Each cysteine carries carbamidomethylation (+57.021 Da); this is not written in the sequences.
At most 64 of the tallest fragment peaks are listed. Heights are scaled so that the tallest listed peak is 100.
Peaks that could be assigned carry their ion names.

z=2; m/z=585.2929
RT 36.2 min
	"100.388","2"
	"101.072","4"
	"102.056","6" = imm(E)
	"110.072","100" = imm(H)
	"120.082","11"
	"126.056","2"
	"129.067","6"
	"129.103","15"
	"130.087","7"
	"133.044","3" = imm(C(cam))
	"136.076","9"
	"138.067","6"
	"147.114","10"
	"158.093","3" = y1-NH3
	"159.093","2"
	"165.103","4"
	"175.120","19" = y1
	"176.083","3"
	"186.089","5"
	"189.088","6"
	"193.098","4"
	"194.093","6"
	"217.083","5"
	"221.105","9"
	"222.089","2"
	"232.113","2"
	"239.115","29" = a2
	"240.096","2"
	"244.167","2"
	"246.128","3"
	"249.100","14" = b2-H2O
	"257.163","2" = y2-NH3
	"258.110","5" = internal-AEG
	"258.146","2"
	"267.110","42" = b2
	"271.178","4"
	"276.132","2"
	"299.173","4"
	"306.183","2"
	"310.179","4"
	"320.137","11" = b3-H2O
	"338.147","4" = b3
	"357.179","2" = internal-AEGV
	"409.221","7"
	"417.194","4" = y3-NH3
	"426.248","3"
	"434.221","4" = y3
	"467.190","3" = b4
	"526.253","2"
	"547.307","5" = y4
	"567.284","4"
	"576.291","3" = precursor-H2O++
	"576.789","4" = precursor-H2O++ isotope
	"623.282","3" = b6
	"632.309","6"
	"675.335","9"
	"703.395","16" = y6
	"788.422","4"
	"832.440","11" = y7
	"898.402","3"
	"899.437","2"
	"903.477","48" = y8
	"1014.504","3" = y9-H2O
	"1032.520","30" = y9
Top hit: HEAEGVICVR
Confidence in the match: 0.99
Chemical formula: C48H80N16O16S; Share of listed intensity explained: 67%; Organism: Candida albicans; Observed mass: 1168.571 Da

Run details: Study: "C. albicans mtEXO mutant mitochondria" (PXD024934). The sample was taken from Candida albicans. Proteins were proteolysed with trypsin. Instrument = LTQ Orbitrap Elite; fragmentation = HCD.